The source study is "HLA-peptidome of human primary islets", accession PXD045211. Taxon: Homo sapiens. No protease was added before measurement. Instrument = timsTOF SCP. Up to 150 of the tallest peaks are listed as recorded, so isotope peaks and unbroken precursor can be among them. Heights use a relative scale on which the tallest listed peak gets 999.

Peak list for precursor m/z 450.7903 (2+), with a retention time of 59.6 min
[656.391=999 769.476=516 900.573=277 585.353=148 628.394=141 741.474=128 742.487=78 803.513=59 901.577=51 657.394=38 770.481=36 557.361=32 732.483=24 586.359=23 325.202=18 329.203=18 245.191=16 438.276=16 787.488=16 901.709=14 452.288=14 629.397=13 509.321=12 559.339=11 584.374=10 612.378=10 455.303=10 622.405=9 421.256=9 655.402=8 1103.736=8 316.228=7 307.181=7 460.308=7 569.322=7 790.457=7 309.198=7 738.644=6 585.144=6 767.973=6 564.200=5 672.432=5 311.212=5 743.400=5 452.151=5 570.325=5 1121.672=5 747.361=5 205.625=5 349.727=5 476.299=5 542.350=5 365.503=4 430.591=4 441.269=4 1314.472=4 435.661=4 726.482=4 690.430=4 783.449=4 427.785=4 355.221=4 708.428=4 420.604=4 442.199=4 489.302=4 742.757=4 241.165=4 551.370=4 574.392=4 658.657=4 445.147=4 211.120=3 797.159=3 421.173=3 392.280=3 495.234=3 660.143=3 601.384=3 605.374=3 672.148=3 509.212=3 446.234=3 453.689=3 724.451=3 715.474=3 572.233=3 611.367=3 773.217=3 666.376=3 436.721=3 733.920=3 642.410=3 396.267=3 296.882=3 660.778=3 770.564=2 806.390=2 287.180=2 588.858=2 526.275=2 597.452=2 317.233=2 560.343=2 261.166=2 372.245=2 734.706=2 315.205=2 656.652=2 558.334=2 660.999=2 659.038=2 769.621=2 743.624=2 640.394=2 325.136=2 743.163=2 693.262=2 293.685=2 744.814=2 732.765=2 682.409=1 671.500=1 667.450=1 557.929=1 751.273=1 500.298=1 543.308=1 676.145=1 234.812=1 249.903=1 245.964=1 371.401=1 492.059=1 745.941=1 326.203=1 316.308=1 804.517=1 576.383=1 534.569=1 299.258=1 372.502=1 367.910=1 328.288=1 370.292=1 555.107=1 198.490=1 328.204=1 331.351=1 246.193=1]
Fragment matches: y2 +LL at 245.191 | y3 +A at 316.228 | y5 +LF at 576.383 | y6 +R at 732.483 | y7 +A at 803.513 | b3 +PAR at 325.202 | b4 +L at 438.276 | b5 +F at 585.353 | b6 +A at 656.391 | b7 +L at 769.476 | y6-NH3 at 715.474 | b3-H2O at 307.181 | b4-NH3 at 421.256 | a5 at 557.361 | a6 at 628.394 | a7 at 741.474 | prec at 900.573 | int LF at 261.166 | y2+i at 246.193 | y3+i at 317.233 | b3+i at 326.203 | b5+i at 586.359 | a6+i at 629.397 | b6+i at 657.394 | a7+i at 742.487 | b7+i at 770.481 | y7+i at 804.517 | prec+i at 901.577
Likeliest peptide: PARLFALL
Probability correct: 99%
Alternatives: none found
Theoretical neutral mass: 899.5593 Da | Source protein: Syndecan-4 (SDC4, P31431) | Taxon: Homo sapiens | Precursor neutral mass: 899.566 Da | Residues the ladder does not order: none